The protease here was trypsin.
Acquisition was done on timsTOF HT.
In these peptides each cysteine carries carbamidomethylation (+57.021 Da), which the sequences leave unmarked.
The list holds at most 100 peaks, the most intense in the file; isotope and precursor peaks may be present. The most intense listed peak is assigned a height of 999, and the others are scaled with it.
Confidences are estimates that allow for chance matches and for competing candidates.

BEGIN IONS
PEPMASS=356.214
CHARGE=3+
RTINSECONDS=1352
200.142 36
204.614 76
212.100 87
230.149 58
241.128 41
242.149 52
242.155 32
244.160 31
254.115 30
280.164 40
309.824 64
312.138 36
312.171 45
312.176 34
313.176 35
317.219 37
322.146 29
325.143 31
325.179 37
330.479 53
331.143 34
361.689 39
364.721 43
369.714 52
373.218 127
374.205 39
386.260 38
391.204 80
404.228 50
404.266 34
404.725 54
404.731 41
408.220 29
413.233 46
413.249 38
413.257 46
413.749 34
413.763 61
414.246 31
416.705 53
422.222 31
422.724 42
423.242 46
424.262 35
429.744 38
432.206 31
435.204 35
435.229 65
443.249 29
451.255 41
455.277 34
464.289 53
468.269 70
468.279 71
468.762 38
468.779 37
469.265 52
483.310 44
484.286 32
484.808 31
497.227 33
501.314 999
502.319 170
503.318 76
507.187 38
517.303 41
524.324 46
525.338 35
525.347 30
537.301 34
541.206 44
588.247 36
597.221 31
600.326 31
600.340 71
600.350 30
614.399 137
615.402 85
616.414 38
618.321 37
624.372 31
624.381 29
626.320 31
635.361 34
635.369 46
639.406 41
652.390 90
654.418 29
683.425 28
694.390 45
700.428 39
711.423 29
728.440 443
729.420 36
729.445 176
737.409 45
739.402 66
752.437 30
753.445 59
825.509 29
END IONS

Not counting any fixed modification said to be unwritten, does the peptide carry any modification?
Negative.

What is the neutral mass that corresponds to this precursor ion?
The value is 1065.620 Da, the product of (m/z − 1.00728) and 3.

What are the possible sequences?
{"IQPNIPTRK": 0.98}

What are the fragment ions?
501.314 [y4]; 728.440 [y6]; 729.445 [y6 13C]; 502.319 [y4 13C]; 614.399 [y5]; 615.402 [y5 13C]; 503.318 [y4 13C2]; 468.279 [y8-H2O++]; 435.229 [b4-H2O]; 242.149 [b2]; 483.310 [y4-H2O]; 364.721 [y6++]; 468.762 [y8-NH3++]; 413.249 [y7++]; 468.779 [y8-H2O++ 13C]; 404.266 [y3]; 413.749 [y7++ 13C]; 242.155 [y4-H2O++]; 484.286 [y4-NH3]; 711.423 [y6-NH3]; 825.509 [y7]

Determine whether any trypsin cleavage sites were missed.
n = 1; after R8.